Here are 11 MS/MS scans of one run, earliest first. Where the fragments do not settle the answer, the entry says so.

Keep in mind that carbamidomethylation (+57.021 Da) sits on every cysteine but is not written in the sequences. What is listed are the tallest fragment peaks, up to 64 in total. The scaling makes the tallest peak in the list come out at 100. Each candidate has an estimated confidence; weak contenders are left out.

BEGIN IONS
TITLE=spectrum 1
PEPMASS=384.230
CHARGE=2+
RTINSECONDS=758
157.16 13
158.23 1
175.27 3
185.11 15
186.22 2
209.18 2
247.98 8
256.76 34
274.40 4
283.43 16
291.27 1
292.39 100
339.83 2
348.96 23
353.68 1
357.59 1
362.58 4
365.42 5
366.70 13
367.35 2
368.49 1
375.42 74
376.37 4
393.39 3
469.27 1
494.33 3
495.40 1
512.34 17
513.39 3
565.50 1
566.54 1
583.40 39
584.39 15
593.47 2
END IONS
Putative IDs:
1. ALAHTVR | 0.99
Share of listed intensity explained: 72%
Neutral mass: 766.445 Da
Fragment annotation:
| m/z | ion |
|---|---|
| 175.27 | y_1+ |
| 274.40 | y_2+ |
| 512.34 | y_4+ |
| 256.76 | y_4++ |
| 583.40 | y_5+ |
| 292.39 | y_5++ |
| 348.96 | y_6++ |
| 185.11 | b_2+ |
| 393.39 | b_4+ |
| 593.47 | b_6+ |
| 283.43 | y_5-H2O++ |
| 365.42 | a_4+ |
| 157.16 | a_2+ or y_1-H2O+ |
| 247.98 | b_5++ or y_4-H2O++ |
| 513.39 | y_4+ isotope |
| 584.39 | y_5+ isotope |

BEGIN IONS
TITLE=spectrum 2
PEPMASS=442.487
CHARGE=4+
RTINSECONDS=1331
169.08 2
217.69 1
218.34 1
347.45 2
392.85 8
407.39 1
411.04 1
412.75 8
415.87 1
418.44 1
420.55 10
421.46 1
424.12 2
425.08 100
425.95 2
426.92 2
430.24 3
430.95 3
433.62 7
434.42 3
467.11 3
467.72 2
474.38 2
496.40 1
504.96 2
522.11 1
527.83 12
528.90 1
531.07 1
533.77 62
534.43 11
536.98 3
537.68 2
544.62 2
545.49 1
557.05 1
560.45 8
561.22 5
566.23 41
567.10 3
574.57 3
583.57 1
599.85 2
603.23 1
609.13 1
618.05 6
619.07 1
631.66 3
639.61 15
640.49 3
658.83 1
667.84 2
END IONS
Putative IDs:
1. APSIHGGSGGR[Methyl]GVSVSSAR[Methyl] | 0.75
Neutral mass: 1765.919 Da
Fragment annotation:
| m/z | ion |
|---|---|
| 533.77 | y_17+++ |
| 566.23 | y_18+++ |
| 618.05 | b_14++ |
| 527.83 | y_17-H2O+++ |

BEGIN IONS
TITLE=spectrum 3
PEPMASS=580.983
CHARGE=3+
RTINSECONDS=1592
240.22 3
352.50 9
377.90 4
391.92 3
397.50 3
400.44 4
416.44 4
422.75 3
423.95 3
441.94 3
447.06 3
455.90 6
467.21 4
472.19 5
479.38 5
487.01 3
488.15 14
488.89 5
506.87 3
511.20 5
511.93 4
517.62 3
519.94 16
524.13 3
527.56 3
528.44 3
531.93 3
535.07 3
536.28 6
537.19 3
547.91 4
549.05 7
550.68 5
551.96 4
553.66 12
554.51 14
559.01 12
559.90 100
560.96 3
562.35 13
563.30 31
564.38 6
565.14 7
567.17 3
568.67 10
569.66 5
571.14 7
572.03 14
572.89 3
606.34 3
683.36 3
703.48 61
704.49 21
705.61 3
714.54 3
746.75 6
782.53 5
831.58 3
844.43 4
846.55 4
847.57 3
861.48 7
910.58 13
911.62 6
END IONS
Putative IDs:
1. GPPR[Methyl]GGM[Oxidation]VQKPGFGVGR[Methyl] | 0.80
Neutral mass: 1739.927 Da
Fragment annotation:
| m/z | ion |
|---|---|
| 606.34 | y_6+ |
| 703.48 | y_7+ |
| 352.50 | y_7++ |
| 831.58 | y_8+ |
| 562.35 | y_16+++ |
| 479.38 | b_5+ |
| 536.28 | b_6+ |
| 683.36 | b_7+ |
| 782.53 | b_8+ |
| 910.58 | b_9+ |
| 519.94 | b_10++ |
| 568.67 | b_11++ |
| 537.19 | b_6+ isotope |
| 704.49 | y_7+ isotope |
| 911.62 | b_9+ isotope |

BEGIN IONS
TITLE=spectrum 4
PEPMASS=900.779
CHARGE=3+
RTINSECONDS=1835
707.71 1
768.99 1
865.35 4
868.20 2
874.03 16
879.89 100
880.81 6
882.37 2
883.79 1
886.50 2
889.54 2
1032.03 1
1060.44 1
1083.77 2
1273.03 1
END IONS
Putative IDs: no peptide assigned
Neutral mass: 2699.315 Da

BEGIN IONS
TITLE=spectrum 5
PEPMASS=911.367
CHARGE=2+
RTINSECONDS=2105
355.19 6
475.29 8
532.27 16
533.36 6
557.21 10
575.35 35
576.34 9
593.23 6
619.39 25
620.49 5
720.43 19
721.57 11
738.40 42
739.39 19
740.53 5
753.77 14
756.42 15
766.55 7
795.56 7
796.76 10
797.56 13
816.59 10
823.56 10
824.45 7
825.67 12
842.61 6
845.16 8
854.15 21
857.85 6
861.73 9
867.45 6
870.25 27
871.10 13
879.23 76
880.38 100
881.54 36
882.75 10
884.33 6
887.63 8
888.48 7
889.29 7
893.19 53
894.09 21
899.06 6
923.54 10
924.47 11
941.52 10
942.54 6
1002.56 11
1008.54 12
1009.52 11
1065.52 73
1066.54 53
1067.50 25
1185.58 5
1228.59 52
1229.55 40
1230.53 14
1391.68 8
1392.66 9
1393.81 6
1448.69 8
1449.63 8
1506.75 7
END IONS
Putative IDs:
1. GGGGSGGYYGQ[Deamidated]GGM[Oxidation]SGGGWR | 0.90
Share of listed intensity explained: 49%
Neutral mass: 1820.719 Da
Fragment annotation:
| m/z | ion |
|---|---|
| 475.29 | y_4+ |
| 532.27 | y_5+ |
| 619.39 | y_6+ |
| 766.55 | y_7+ |
| 823.56 | y_8+ |
| 880.38 | y_9+ |
| 1009.52 | y_10+ |
| 1066.54 | y_11+ |
| 1229.55 | y_12+ |
| 1392.66 | y_13+ |
| 1449.63 | y_14+ |
| 1506.75 | y_15+ |
| 797.56 | y_16++ |
| 593.23 | b_8+ |
| 756.42 | b_9+ |
| 355.19 | b_6-H2O+ |
| 575.35 | b_8-H2O+ |
| 738.40 | b_9-H2O+ |
| 924.47 | b_11-H2O+ |
| 1185.58 | b_14-H2O+ |
| 533.36 | y_5+ isotope |
| 576.34 | b_8-H2O+ isotope |
| 620.49 | y_6+ isotope |
| 739.39 | b_9-H2O+ isotope |
| 824.45 | y_8+ isotope |
| 881.54 | y_9+ isotope |
| 1067.50 | y_11+ isotope |
| 1230.53 | y_12+ isotope |
| 1393.81 | y_13+ isotope |

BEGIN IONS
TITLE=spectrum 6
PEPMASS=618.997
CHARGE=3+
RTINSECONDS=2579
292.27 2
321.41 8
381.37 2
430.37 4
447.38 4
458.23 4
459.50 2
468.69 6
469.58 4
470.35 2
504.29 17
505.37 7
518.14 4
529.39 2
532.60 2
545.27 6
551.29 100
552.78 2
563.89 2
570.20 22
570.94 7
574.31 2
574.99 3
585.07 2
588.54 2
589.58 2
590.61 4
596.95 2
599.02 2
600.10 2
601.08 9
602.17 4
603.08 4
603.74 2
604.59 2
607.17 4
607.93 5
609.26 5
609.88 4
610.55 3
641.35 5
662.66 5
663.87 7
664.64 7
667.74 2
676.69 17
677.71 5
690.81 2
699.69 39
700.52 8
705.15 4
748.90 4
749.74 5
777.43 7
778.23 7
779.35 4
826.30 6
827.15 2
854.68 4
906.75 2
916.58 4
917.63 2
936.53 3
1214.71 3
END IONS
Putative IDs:
1. FGPGVAFR[Methyl]APSIHGGSGGR[Methyl] | 0.85
Share of listed intensity explained: 56%
Neutral mass: 1853.969 Da
Fragment annotation:
| m/z | ion |
|---|---|
| 447.38 | y_5+ |
| 504.29 | y_6+ |
| 641.35 | y_7+ |
| 590.61 | y_12++ |
| 663.87 | y_13++ |
| 699.69 | y_14++ |
| 748.90 | y_15++ |
| 854.68 | y_18++ |
| 570.20 | y_18+++ |
| 458.23 | b_5+ |
| 1214.71 | b_12+ |
| 607.93 | b_12++ |
| 676.69 | b_13++ |
| 705.15 | b_14++ |
| 551.29 | b_11++ or y_17+++ |

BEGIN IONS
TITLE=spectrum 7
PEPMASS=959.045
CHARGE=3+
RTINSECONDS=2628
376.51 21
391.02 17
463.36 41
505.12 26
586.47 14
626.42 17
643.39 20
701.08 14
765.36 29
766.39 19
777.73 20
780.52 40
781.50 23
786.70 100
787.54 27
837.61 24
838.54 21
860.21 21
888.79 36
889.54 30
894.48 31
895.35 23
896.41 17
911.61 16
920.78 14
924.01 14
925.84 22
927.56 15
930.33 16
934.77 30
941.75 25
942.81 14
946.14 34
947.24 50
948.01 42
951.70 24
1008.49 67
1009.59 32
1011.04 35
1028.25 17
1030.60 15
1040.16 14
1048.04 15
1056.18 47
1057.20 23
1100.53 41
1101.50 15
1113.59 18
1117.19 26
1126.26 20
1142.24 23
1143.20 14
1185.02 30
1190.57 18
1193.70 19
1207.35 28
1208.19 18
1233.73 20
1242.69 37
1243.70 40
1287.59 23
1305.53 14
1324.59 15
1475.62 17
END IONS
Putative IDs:
1. GGGGYGGSGDGYN[Deamidated]GFGNDGGYGGGGPGYSGGSR | 0.55
2. GGGGYGGSGDGYNGFGN[Deamidated]DGGYGGGGPGYSGGSR | 0.40
Same sequence; the site is what is uncertain.
Neutral mass: 2874.113 Da
Fragment annotation, taking the likeliest candidate:
| m/z | ion |
|---|---|
| 463.36 | y_5+ |
| 626.42 | y_6+ |
| 780.52 | y_8+ |
| 391.02 | y_8++ |
| 837.61 | y_9+ |
| 894.48 | y_10+ |
| 1008.49 | y_12+ |
| 586.47 | y_13++ |
| 643.39 | y_15++ |
| 701.08 | y_16++ |
| 786.70 | y_18++ |
| 860.21 | y_19++ |
| 888.79 | y_20++ |
| 946.14 | y_21++ |
| 1056.18 | y_23++ |
| 1113.59 | y_24++ |
| 1142.24 | y_25++ |
| 1242.69 | y_28++ |
| 765.36 | b_10+ |
| 1100.53 | b_13+ |
| 1475.62 | b_17+ |
| 934.77 | b_21++ |
| 1207.35 | b_28++ |
| 1233.73 | y_28-H2O++ |
| 1287.59 | b_15-NH3+ |
| 1011.04 | b_24-H2O++ |
| 781.50 | y_8+ isotope |
| 895.35 | y_10+ isotope |
| 1009.59 | y_12+ isotope |
| 1101.50 | b_13+ isotope |

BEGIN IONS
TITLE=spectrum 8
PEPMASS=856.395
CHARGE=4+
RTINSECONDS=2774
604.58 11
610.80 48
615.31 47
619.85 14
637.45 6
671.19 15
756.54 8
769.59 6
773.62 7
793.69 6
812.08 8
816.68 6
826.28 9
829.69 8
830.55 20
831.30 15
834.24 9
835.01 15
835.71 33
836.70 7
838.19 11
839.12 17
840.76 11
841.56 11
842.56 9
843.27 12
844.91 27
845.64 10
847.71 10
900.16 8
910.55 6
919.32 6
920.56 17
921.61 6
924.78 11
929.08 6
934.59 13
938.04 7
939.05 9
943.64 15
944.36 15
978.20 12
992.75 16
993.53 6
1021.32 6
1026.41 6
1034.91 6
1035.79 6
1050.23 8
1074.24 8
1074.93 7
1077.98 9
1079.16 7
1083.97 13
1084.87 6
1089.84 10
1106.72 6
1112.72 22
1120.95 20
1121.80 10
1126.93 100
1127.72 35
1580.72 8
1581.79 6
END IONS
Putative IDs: no confident match
Neutral mass: 3421.551 Da

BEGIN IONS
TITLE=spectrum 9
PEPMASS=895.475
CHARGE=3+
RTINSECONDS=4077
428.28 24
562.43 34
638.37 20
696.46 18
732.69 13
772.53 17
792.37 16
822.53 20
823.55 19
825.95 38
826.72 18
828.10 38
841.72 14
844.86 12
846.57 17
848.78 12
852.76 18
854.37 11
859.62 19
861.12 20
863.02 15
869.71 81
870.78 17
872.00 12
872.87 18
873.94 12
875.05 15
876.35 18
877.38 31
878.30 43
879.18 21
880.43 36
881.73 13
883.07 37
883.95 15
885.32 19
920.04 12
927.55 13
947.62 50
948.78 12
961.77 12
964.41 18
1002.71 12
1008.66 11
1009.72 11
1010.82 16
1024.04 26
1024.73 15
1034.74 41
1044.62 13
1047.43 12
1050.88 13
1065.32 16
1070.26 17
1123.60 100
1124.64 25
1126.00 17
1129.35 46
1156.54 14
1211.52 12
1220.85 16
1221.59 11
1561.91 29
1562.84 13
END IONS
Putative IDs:
1. GGGAGQPLPLVSPPFSVPVQN[Deamidated]GAQPPSK | 0.75
2. GGGAGQPLPLVSPPFSVPVQ[Deamidated]NGAQPPSK | 0.10
Same sequence; the site is what is uncertain.
Neutral mass: 2683.403 Da
Fragment annotation, taking the likeliest candidate:
| m/z | ion |
|---|---|
| 927.55 | y_9+ |
| 1123.60 | y_11+ |
| 562.43 | y_11++ |
| 825.95 | y_16++ |
| 869.71 | y_17++ |
| 1024.04 | y_20++ |
| 1221.59 | y_24++ |
| 638.37 | b_8+ |
| 947.62 | b_11+ |
| 1034.74 | b_12+ |
| 1561.91 | b_17+ |
| 1065.32 | b_23++ |
| 772.53 | b_17-H2O++ |
| 428.28 | y_4+ or b_6+ |
| 1129.35 | y_22++ or b_24++ |
| 948.78 | b_11+ isotope |
| 1124.64 | y_11+ isotope |
| 1562.84 | b_17+ isotope |

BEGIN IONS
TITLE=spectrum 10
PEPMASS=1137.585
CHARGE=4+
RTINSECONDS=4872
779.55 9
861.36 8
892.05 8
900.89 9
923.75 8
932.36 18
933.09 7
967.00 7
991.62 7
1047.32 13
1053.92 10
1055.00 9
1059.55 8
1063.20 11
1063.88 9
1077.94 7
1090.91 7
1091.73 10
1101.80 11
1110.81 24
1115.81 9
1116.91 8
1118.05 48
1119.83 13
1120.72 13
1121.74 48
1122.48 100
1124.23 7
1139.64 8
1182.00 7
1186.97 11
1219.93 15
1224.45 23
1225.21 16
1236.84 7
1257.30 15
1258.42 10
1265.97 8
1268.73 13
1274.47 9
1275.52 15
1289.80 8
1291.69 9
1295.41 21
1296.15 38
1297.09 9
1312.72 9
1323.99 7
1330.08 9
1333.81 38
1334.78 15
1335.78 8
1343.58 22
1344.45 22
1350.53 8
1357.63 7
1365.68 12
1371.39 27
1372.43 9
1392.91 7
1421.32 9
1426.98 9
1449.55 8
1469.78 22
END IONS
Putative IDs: unknown
Neutral mass: 4546.311 Da

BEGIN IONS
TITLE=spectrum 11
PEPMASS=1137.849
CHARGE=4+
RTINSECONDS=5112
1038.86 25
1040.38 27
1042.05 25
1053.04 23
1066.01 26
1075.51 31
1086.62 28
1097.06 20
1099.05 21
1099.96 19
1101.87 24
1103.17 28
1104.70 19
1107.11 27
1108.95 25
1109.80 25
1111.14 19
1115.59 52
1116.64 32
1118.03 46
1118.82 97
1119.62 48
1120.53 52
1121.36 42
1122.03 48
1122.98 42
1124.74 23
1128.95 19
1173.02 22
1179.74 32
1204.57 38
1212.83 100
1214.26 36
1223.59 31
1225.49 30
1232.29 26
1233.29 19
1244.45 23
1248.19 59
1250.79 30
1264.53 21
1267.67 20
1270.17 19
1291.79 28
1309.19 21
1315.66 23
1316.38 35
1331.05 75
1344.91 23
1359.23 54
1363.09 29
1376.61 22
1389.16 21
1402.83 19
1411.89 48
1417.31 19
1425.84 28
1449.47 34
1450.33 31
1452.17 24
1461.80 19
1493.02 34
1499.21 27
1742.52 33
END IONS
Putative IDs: no reliable match
Neutral mass: 4547.367 Da

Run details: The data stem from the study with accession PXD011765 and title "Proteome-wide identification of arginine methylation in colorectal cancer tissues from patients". The sample is from Homo sapiens. Pooled tumour tissue lysed in urea, reduced, alkylated, trypsin digested, C18 desalted; PTMScan MMA or ADMA motif antibody enrichment; nanoLC C18 120-min gradient, LTQ Orbitrap Velos top-20 data-dependent CID. Experimental condition: material: colon tumour tissue, pooled from 10 patients; clinical group: colorectal cancer stage II and III. The protease used was trypsin. MS2 spectra: CID, acquired on LTQ Orbitrap Velos. Fragments were measured at unit resolution, so match them within 0.5 m/z.